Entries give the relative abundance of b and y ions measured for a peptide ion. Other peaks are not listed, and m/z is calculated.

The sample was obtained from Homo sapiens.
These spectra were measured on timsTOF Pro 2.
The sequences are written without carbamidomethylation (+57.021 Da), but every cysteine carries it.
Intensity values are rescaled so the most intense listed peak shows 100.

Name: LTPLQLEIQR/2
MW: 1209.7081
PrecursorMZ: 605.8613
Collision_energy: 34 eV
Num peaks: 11
303.178 13 y2
416.262 8 y3
545.304 43 y4
553.334 23 b5
658.388 40 y5
666.419 8 b6
786.447 100 y6
795.461 13 b7
899.531 38 y7
996.584 37 y8
1097.631 1 y9

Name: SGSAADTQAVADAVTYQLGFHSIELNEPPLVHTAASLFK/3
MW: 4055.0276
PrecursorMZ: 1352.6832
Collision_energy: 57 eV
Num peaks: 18
374.167 98 b5
489.194 38 b6
590.242 40 b7
640.872 96 y12²⁺
718.300 41 b8
737.419 77 y7
762.414 100 y14²⁺
789.337 99 b9
874.478 23 y8
888.406 50 b10
959.443 38 b11
1074.470 39 b12
1154.110 60 y21²⁺
1267.114 59 b25²⁺
1280.736 52 y12
1406.737 88 y25²⁺
1584.822 77 y29²⁺
1634.356 63 y30²⁺

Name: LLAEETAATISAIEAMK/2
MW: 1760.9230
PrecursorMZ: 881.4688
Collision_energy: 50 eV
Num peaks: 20
278.153 42 y2
298.213 100 b3
349.190 58 y3
427.255 56 b4
478.233 45 y4
556.298 23 b5
591.317 53 y5
657.345 31 b6
662.354 86 y6
728.383 29 b7
749.386 80 y7
799.420 65 b8
862.470 48 y8
900.467 49 b9
963.518 98 y9
1013.551 29 b10
1034.555 99 y10
1105.592 23 y11
1206.640 29 y12
1464.725 11 y14